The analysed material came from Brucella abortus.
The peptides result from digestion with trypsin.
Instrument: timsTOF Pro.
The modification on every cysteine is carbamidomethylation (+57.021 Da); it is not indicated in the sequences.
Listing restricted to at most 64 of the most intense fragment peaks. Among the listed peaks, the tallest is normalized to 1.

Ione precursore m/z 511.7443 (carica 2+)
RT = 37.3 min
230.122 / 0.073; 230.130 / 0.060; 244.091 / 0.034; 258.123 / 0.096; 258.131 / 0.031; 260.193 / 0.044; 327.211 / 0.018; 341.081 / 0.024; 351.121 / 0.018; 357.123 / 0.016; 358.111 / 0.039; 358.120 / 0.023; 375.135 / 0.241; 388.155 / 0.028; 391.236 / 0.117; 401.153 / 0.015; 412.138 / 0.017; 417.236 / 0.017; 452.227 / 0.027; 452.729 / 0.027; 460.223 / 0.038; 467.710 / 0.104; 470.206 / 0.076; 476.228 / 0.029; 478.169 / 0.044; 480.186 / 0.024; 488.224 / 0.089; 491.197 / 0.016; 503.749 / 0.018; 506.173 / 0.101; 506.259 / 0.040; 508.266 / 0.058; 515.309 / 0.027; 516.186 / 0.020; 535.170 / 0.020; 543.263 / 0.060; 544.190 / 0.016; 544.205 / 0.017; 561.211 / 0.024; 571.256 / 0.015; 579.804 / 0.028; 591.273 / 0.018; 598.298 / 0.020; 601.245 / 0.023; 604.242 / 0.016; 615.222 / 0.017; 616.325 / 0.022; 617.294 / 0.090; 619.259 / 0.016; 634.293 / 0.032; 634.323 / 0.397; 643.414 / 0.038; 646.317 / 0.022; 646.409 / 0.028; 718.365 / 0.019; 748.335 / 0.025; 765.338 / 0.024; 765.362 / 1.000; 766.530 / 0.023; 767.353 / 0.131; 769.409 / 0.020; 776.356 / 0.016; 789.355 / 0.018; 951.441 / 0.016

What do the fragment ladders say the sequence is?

Precursor m/z 511.7443 at 2+ works out to 1021.474 Da neutral mass.

y ladder from the C-terminus, baseline water + proton = 19.018:
y2 260.193: +241.175 = a gap, perhaps K + L/I
y3 391.236: +131.043 = M
y4 506.259: +115.023 = D
y5 634.323: +128.064 = Q
y6 765.362: +131.039 = M
y7 951.441: +186.079 = W
Last y -> MH+ (whole peptide): 71.04 = A

That gives AWMQDM<gap 241.175>; these steps do not settle the rest.

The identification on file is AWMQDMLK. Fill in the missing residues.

Gap 241.175 -> LK (241.179)
Its calculated mass is 1021.473 Da, and the precursor gives 1021.474.

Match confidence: firm, 99%
Marked peaks: 230.130 is a2, 244.091 is internal QD, 258.123 is b2, 260.193 is y2, 375.135 is internal MQD, 391.236 is y3, 467.710 is y7-NH3^2, 476.228 is y7^2, 506.173 is internal MQDM, 506.259 is y4, 561.211 is internal WMQD, 615.222 is b5-NH3, 617.294 is y5-NH3, 634.323 is y5, 748.335 is y6-NH3, 765.362 is y6, 951.441 is y7